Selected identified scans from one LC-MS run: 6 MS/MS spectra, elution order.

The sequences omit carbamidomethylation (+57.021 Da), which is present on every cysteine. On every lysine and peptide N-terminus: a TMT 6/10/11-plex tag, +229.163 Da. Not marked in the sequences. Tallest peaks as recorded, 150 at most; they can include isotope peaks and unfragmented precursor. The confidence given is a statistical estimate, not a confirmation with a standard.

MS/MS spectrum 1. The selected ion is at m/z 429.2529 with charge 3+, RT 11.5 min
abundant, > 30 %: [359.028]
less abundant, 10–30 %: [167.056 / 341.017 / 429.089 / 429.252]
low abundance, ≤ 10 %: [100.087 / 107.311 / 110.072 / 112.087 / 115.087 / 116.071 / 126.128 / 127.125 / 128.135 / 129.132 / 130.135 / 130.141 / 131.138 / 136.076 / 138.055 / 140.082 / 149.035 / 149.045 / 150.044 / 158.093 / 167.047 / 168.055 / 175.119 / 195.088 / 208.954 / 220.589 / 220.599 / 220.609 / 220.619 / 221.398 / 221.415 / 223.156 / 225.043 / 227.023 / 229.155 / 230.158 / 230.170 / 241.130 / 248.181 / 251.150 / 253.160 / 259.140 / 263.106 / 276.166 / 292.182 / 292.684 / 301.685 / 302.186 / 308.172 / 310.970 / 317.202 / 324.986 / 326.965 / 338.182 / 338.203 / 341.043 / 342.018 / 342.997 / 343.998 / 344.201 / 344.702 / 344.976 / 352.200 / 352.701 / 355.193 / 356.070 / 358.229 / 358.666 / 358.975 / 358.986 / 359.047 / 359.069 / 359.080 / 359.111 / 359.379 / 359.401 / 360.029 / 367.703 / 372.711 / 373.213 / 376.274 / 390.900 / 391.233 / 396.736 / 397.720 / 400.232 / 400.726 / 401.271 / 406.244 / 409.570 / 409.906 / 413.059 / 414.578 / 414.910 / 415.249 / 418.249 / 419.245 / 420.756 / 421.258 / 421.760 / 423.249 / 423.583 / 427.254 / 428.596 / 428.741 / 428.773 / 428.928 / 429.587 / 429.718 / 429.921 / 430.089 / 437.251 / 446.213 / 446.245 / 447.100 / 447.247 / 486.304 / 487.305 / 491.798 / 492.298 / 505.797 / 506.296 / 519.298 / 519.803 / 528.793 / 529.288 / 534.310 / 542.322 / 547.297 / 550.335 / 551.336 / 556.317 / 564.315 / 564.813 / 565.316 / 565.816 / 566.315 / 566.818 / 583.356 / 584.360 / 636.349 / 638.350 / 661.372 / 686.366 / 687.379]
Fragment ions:
175.119: y_1
276.166: y_2
486.304: y_4
583.356: y_5
292.182: y_5(2+)
420.756: y_7(2+)
317.202: b_1
446.245: b_2
547.297: b_3
352.200: b_4(2+)
400.726: b_5(2+)
505.797: b_7(2+)
556.317: b_8(2+)
158.093: y_1-NH3
259.140: y_2-NH3
686.366: b_4-NH3
418.249: a_2
519.298: a_3
423.249: precursor-H2O(3+)
429.252: precursor(3+)
112.087: imm R-NH3
230.170: intact tag
126.128: reporter
127.125: reporter
128.135: reporter
129.132: reporter
130.135: reporter
130.141: reporter
131.138: reporter
292.684: y_5(2+)+i
352.701: b_4(2+)+i
421.258: y_7(2+)+i
421.760: y_7(2+)+2i
423.583: precursor-H2O(3+)+i
429.587: precursor(3+)+i
429.921: precursor(3+)+2i
447.247: b_2+i
487.305: y_4+i
506.296: b_7(2+)+i
584.360: y_5+i
Interpretation: SETRPPLTR [fairly confident]
PTMs: only the fixed ones; Error: +1.2 ppm; Bonds covered: 7 of 8

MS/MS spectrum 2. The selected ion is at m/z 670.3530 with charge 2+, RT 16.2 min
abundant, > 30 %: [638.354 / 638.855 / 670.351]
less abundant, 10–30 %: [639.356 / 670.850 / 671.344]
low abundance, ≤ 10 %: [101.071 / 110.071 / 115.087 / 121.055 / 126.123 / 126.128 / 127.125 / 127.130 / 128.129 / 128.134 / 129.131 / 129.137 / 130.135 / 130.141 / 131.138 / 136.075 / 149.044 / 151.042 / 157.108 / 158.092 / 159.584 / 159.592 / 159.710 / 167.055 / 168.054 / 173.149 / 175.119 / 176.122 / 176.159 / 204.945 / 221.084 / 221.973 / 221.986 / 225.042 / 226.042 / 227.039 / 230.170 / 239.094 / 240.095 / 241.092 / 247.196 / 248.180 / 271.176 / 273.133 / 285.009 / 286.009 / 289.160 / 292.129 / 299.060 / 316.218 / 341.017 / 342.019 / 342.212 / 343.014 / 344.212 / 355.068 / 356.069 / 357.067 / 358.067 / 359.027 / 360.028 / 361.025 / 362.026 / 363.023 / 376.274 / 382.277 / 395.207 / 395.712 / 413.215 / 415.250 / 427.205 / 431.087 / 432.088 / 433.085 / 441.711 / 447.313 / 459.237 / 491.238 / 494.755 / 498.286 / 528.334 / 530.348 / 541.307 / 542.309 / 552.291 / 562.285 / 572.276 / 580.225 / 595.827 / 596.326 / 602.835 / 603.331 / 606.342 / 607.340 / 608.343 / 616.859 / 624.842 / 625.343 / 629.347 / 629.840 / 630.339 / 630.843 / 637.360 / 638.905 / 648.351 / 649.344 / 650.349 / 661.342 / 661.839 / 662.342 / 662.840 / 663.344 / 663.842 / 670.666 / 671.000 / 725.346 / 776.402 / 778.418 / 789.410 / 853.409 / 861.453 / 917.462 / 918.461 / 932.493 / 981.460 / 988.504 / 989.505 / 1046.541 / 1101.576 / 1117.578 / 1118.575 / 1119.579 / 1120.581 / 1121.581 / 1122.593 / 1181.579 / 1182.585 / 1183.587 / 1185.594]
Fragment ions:
175.119: y_1
778.418: y_6
344.212: b_1
415.250: b_2
562.285: b_3
725.346: b_4
853.409: b_5
981.460: b_6
157.108: y_1-H2O
158.092: y_1-NH3
271.176: y_2-NH3
342.212: y_3-NH3
861.453: y_7-CH4SO
932.493: y_8-CH4SO
498.286: b_3-CH4SO
789.410: b_5-CH4SO
917.462: b_6-CH4SO
988.504: b_7-CH4SO
316.218: a_1
638.354: precursor-CH4SO(2+)
661.342: precursor-H2O(2+)
661.839: precursor-NH3(2+)
670.351: precursor(2+)
101.071: imm Q
136.075: imm Y
230.170: intact tag
126.123: reporter
126.128: reporter
127.125: reporter
127.130: reporter
128.129: reporter
128.134: reporter
129.131: reporter
129.137: reporter
130.135: reporter
130.141: reporter
131.138: reporter
176.122: y_1+i
638.855: precursor-CH4SO(2+)+i
639.356: precursor-CH4SO(2+)+2i
662.342: precursor-NH3(2+)+i
662.840: precursor-NH3(2+)+2i
663.344: precursor-NH3(2+)+3i
670.850: precursor(2+)+i
918.461: b_6-CH4SO+i
989.505: b_7-CH4SO+i
Interpretation: NAM(+15.99)YQQALR [fairly confident]
PTMs: oxidation on M3; Error: -0.2 ppm; Bonds covered: 7 of 8

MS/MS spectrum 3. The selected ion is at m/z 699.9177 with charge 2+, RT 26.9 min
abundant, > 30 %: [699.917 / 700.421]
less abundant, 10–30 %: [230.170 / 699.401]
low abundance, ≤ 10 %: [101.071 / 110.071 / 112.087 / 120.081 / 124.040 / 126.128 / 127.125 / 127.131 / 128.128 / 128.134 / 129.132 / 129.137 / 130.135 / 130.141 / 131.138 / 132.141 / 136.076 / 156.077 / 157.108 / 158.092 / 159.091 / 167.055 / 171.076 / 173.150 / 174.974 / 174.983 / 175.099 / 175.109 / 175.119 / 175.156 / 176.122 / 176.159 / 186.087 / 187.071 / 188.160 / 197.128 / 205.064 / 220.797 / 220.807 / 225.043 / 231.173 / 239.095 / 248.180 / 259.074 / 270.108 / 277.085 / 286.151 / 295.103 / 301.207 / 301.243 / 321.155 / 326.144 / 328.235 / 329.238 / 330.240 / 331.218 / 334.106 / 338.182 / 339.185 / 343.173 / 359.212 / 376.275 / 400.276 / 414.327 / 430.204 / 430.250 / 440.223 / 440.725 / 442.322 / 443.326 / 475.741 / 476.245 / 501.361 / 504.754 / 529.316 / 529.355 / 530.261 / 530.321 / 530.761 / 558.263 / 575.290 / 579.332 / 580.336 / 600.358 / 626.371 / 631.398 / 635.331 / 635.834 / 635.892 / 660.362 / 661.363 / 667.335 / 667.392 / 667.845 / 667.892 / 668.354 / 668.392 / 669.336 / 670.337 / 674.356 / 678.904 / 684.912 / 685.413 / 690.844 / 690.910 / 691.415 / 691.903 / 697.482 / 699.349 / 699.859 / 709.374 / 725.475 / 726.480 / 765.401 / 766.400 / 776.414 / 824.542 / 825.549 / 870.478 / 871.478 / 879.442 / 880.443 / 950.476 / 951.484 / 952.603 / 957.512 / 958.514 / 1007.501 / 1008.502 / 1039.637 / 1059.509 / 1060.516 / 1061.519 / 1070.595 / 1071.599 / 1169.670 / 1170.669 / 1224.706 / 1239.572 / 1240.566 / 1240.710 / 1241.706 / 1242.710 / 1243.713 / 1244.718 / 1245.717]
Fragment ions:
175.119: y_1
575.290: y_5
674.356: y_6
870.478: y_8
957.512: y_9
1070.595: y_10
329.238: b_1
442.322: b_2
529.355: b_3
725.475: b_5
824.542: b_6
952.603: b_7
1039.637: b_8
1224.706: b_10
157.108: y_1-H2O
158.092: y_1-NH3
286.151: y_2-NH3
343.173: y_3-NH3
430.204: y_4-NH3
558.263: y_5-NH3
301.243: a_1
414.327: a_2
501.361: a_3
697.482: a_5
690.910: precursor-H2O(2+)
699.917: precursor(2+)
186.087: internal GQ
197.128: internal PV
101.071: imm Q
112.087: imm R-NH3
230.170: intact tag
126.128: reporter
127.125: reporter
127.131: reporter
128.128: reporter
128.134: reporter
129.132: reporter
129.137: reporter
130.135: reporter
130.141: reporter
131.138: reporter
132.141: reporter+i
176.122: y_1+i
231.173: intact tag+i
330.240: b_1+i
443.326: b_2+i
691.415: precursor-H2O(2+)+i
700.421: precursor(2+)+i
726.480: b_5+i
825.549: b_6+i
871.478: y_8+i
958.514: y_9+i
1071.599: y_10+i
Interpretation: VISPVVQSGQR [confident]
PTMs: only the fixed ones; Error: +1.1 ppm; Bonds covered: 8 of 10

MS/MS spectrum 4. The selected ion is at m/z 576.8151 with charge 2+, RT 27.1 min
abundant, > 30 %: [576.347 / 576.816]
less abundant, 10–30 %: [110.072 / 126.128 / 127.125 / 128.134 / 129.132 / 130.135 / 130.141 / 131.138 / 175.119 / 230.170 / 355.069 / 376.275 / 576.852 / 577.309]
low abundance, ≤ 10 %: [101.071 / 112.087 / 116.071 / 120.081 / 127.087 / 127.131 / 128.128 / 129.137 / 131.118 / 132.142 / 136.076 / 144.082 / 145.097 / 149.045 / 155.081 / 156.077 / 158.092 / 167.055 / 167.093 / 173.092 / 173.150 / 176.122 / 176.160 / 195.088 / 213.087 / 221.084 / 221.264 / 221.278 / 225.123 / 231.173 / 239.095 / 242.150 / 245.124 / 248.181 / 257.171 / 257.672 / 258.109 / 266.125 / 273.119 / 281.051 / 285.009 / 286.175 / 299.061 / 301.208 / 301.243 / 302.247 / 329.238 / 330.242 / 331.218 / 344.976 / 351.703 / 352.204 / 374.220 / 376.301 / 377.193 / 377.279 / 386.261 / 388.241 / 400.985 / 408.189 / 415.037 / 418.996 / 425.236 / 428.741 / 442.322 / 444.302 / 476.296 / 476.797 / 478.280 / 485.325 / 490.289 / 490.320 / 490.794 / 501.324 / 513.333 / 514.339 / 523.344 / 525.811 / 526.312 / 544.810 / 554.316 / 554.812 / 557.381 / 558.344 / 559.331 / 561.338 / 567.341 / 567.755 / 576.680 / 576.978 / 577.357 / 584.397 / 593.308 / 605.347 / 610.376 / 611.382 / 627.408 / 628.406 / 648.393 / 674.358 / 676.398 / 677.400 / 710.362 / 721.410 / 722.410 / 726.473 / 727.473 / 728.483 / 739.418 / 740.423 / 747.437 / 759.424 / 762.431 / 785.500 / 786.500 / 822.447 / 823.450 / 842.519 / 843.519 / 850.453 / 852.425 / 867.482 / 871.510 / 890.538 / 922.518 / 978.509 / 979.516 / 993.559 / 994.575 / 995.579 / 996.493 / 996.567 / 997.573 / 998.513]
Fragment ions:
175.119: y_1
852.425: y_7
301.208: b_1
388.241: b_2
501.324: b_3
648.393: b_4
762.431: b_5
978.509: b_7
158.092: y_1-NH3
273.119: y_2-NH3
576.816: precursor(2+)
112.087: imm R-NH3
120.081: imm F
230.170: intact tag
126.128: reporter
127.125: reporter
127.131: reporter
128.128: reporter
128.134: reporter
129.132: reporter
129.137: reporter
130.135: reporter
130.141: reporter
131.138: reporter
132.142: reporter+i
176.122: y_1+i
231.173: intact tag+i
979.516: b_7+i
Interpretation: ASLFNTDR [fairly confident]
PTMs: only the fixed ones; Error: +1.6 ppm; Bonds covered: 6 of 7
Further peaks fit a co-eluting peptide: GVVVATDPGPDGGK/3 at m/z 576.33, with y_1 376.275, b_2 386.261, b_3 485.325, y_3 490.320, b_4 584.397, y_4 605.347, y_6 759.424, b_7 871.510

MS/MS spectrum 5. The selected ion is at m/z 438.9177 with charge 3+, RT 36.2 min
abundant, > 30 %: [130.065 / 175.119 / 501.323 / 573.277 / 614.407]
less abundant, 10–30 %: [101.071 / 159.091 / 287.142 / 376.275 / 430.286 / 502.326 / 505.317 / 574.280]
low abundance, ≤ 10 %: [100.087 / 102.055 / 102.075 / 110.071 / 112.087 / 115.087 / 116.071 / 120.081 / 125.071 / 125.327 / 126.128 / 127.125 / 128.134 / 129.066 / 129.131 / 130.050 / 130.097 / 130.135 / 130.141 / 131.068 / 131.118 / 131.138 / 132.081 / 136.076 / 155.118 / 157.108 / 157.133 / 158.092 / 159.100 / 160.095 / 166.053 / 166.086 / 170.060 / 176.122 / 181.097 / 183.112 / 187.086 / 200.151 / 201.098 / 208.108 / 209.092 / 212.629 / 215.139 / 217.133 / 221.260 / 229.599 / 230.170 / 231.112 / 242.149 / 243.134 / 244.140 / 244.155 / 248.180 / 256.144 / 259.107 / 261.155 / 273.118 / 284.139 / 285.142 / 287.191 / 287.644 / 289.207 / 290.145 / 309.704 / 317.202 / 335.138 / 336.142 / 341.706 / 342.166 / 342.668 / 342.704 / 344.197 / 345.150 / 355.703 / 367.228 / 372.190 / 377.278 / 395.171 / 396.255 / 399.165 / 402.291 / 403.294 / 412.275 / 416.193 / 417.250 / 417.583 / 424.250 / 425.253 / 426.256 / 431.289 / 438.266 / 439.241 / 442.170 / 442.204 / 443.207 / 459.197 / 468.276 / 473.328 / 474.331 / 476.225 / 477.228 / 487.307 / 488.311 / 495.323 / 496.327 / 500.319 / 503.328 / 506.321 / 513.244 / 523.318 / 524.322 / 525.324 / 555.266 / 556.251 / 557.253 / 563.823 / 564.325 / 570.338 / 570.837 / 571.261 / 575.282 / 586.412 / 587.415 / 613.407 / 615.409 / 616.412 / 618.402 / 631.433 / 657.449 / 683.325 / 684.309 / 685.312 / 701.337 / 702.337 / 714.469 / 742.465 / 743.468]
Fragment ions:
175.119: y_1
290.145: y_2
476.225: y_3
573.277: y_4
287.142: y_4(2+)
701.337: y_5
317.202: b_1
430.286: b_2
501.323: b_3
614.407: b_4
742.465: b_5
157.108: y_1-H2O
158.092: y_1-NH3
273.118: y_2-NH3
459.197: y_3-NH3
555.266: y_4-H2O
556.251: y_4-NH3
683.325: y_5-H2O
684.309: y_5-NH3
342.166: y_5-H2O(2+)
412.275: b_2-H2O
289.207: a_1
402.291: a_2
473.328: a_3
586.412: a_4
714.469: a_5
242.149: internal IQ
256.144: internal PW-CO
284.139: internal PW
399.165: internal PWD
101.071: imm Q
112.087: imm R-NH3
159.091: imm W
230.170: intact tag
126.128: reporter
127.125: reporter
128.134: reporter
129.131: reporter
130.135: reporter
130.141: reporter
131.138: reporter
102.075: imm Q+i
160.095: imm W+i
176.122: y_1+i
285.142: internal PW+i
287.644: y_4(2+)+i
342.668: y_5-H2O(2+)+i
403.294: a_2+i
431.289: b_2+i
474.331: a_3+i
477.228: y_3+i
502.326: b_3+i
503.328: b_3+2i
557.253: y_4-NH3+i
574.280: y_4+i
575.282: y_4+2i
587.415: a_4+i
615.409: b_4+i
616.412: b_4+2i
685.312: y_5-NH3+i
702.337: y_5+i
743.468: b_5+i
Interpretation: SIAIQPWDR [confident]
PTMs: only the fixed ones; Error: +1.4 ppm; Bonds covered: 8 of 8

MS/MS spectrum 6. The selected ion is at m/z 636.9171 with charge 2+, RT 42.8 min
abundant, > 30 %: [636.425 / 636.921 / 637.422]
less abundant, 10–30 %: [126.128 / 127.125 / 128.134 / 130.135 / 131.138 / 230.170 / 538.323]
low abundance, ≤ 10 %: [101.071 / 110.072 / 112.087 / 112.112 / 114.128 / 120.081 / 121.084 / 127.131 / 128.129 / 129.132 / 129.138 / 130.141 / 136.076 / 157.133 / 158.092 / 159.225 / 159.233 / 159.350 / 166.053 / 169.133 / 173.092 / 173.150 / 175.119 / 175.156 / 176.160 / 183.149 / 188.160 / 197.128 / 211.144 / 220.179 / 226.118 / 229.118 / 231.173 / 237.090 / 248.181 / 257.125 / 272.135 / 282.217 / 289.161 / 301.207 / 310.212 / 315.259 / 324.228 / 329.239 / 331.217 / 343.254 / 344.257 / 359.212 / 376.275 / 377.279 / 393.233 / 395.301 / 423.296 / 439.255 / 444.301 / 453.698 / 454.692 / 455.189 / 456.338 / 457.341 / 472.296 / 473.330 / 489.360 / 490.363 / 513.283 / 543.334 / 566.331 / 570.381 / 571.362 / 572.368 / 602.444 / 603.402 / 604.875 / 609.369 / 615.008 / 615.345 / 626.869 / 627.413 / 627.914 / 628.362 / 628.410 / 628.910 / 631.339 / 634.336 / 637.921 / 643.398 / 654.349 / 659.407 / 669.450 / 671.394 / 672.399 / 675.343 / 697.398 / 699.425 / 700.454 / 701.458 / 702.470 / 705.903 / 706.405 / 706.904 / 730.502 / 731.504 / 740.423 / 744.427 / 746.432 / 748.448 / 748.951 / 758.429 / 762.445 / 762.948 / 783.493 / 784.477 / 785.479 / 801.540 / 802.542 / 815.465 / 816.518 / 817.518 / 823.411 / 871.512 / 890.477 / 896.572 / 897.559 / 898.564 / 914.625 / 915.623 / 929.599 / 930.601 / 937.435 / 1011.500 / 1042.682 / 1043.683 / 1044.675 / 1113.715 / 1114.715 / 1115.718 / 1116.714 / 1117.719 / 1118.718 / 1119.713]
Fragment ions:
376.275: y_1
489.360: y_2
602.444: y_3
730.502: y_4
801.540: y_5
914.625: y_6
359.212: b_1
472.296: b_2
543.334: b_3
671.394: b_4
784.477: b_5
897.559: b_6
331.217: a_1
444.301: a_2
643.398: a_4
627.914: precursor-H2O(2+)
636.921: precursor(2+)
101.071: imm Q
230.170: intact tag
126.128: reporter
127.125: reporter
127.131: reporter
128.129: reporter
128.134: reporter
129.132: reporter
129.138: reporter
130.135: reporter
130.141: reporter
131.138: reporter
231.173: intact tag+i
377.279: y_1+i
490.363: y_2+i
628.410: precursor-H2O(2+)+i
628.910: precursor-H2O(2+)+2i
637.422: precursor(2+)+i
637.921: precursor(2+)+2i
672.399: b_4+i
731.504: y_4+i
785.479: b_5+i
802.542: y_5+i
898.564: b_6+i
915.623: y_6+i
Interpretation: EIAQLLK [confident]
PTMs: only the fixed ones; Error: -1.7 ppm; Bonds covered: 6 of 6

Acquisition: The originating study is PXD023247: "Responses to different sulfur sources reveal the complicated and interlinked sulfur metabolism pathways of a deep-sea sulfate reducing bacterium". organism=Oceanidesulfovibrio marinus. Sample conditions: run type: fraction series; strain: CS1; material: cells. Protein digestion was performed with trypsin. Which instrument and fragmentation? Q Exactive Plus and HCD.